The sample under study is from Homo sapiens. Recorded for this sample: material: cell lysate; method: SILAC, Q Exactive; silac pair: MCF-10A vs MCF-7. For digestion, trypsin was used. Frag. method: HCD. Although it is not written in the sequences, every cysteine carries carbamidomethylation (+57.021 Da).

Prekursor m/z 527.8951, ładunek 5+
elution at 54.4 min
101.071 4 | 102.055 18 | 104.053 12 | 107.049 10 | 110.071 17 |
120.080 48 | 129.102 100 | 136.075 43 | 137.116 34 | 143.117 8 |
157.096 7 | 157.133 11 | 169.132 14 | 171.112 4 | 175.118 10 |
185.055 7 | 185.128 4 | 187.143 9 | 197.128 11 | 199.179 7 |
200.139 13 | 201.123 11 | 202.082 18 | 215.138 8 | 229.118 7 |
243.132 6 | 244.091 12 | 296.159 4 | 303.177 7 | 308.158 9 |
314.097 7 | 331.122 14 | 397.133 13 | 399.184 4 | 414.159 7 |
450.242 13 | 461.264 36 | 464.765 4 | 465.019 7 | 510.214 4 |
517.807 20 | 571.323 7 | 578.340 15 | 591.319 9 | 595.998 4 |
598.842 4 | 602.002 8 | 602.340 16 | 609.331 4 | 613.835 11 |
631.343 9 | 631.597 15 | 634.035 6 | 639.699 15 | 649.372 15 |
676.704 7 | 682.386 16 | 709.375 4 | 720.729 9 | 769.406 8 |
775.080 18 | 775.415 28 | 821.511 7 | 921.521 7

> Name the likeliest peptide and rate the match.
LAKYN[Deamidated]QLLRIEEELGSKAKFAGR, 0.90; or LAKYNQ[Deamidated]LLRIEEELGSKAKFAGR, 0.05

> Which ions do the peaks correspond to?
101.071,immonium Q
102.055,immonium E
120.080,immonium F
136.075,immonium Y
157.133,a2
175.118,y1
185.128,b2
296.159,b5²⁺
303.177,y3
450.242,y4
461.264,y9²⁺
464.765,b8-NH3²⁺
517.807,y10²⁺
578.340,y5
591.319,b5
602.002,y16³⁺
602.340,y16³⁺+i
639.699,y17³⁺
649.372,y6
682.386,y18³⁺
720.729,y19³⁺
775.080,y20³⁺
775.415,y20³⁺+i
921.521,y9

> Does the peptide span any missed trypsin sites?
Total missed: 4 (after K3, R9, K17 and K19).